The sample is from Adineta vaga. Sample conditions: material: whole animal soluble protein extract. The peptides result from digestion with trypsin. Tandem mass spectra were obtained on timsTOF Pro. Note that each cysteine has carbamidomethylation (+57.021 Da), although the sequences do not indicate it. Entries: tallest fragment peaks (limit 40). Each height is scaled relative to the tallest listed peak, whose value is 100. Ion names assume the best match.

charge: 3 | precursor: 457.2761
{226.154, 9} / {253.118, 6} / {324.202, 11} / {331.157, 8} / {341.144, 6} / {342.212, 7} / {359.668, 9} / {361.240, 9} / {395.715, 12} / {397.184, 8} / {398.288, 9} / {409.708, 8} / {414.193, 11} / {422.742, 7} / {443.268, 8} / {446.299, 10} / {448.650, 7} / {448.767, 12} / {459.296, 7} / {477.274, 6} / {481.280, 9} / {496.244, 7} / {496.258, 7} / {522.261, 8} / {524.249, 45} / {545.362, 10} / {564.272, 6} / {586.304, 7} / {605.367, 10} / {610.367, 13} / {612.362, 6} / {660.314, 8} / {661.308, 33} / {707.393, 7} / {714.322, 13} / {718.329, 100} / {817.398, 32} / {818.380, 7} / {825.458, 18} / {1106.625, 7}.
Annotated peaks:
446.30  y4
545.36  y5
398.29  b3
610.37  b5
825.46  b7
612.36  b11²⁺
1106.63  b10-H2O
What it could be: {"LRKPDTNVLSVK": 0.90}
PTMs: none; Elemental formula: C60H108N18O18; Error: -1.8 ppm; Explained intensity: 14%; Order taken from the database: L1-K3, P4-D5, T6-N7, L9-V11